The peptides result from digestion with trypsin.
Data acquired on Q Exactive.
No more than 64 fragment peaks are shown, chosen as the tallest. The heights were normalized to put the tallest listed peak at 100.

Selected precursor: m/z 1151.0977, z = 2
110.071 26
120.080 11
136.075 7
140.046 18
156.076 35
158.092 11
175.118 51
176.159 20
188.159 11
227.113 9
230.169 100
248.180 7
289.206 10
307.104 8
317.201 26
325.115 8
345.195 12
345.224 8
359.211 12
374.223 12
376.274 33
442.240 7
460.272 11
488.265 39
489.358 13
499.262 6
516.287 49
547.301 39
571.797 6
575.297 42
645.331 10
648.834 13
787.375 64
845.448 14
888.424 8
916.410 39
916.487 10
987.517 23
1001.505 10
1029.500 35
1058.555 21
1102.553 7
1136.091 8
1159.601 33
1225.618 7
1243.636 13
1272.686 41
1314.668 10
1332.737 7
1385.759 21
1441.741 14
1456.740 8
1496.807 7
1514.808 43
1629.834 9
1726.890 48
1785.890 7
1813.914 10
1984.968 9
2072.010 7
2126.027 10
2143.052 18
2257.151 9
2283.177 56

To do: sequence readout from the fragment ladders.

Precursor at m/z 1151.0977 and 2+, hence neutral mass 2300.181 Da.

In the y series, reading runs from the C-terminus and begins at water plus a proton (19.018):
y1 175.118: +156.100 = R
y3 345.224: +170.106 = perhaps A + V, or G + L/I (order unknown)
y5 516.287: +171.063 = perhaps G + N (order unknown)
y6 645.331: +129.044 = E
y8 845.448: +200.117 = perhaps L/I + S, or T + V (order unknown)
y9 916.487: +71.039 = A
y10 987.517: +71.030 = A
y11 1058.555: +71.038 = A
y12 1159.601: +101.046 = T
y13 1272.686: +113.085 = L/I
y14 1385.759: +113.073 = L/I
y15 1514.808: +129.049 = E
y16 1629.834: +115.026 = tentatively D
y17 1726.890: +97.056 = P
y18 1813.914: +87.024 = S
Spacing between the final y ion and MH+: 487.27 = an unread stretch

For the b series, read from the N-terminus and start from a proton (1.007):
b1 317.201: +316.194 = S with the terminal +229.16
b2 374.223: +57.022 = G
b3 488.265: +114.042 = N
b4 575.297: +87.032 = S
b6 787.375: +212.078 = perhaps D + P (order unknown)
b7 916.410: +129.035 = E
b8 1029.500: +113.090 = L/I
b10 1243.636: +214.136 = perhaps L/I + T (order unknown)
b11 1314.668: +71.032 = A
b13 1456.740: +142.072 = tentatively A + A
b 1785.890: +329.150 = an unread stretch

These steps get as far as (+229.16)-SGNSP[115.026]ELLTAAA[200.117]E[171.063][170.106]R, leaving the gaps open. I and L are not distinguished.

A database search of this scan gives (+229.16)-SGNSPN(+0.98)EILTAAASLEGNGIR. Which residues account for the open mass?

115.026 Da is N(+0.98), whose residues add up to 115.027.
200.117 Da is SL, whose residues add up to 200.116.
171.063 Da is GN, whose residues add up to 171.064.
170.106 Da is GI, whose residues add up to 170.106.
Whole peptide: calculated 2300.181 Da, measured 2300.181.

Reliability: 99%
What each peak is:
- 175.118: y1
- 345.224: y3
- 516.287: y5
- 645.331: y6
- 845.448: y8
- 916.487: y9
- 987.517: y10
- 1058.555: y11
- 1159.601: y12
- 1272.686: y13
- 1385.759: y14
- 1514.808: y15
- 1629.834: y16
- 1726.890: y17
- 1813.914: y18
- 317.201: b1
- 374.223: b2
- 488.265: b3
- 575.297: b4
- 787.375: b6
- 916.410: b7
- 1029.500: b8
- 1243.636: b10
- 1314.668: b11
- 1456.740: b13
- 1785.890: b16
- 158.092: y1-NH3
- 442.240: y4-NH3
- 499.262: y5-NH3
- 571.797: y12-NH3++
- 1496.807: y15-H2O
- 1225.618: b10-H2O
- 289.206: a1
- 460.272: a3
- 547.301: a4
- 888.424: a7
- 1001.505: a8
- 230.169: intact tag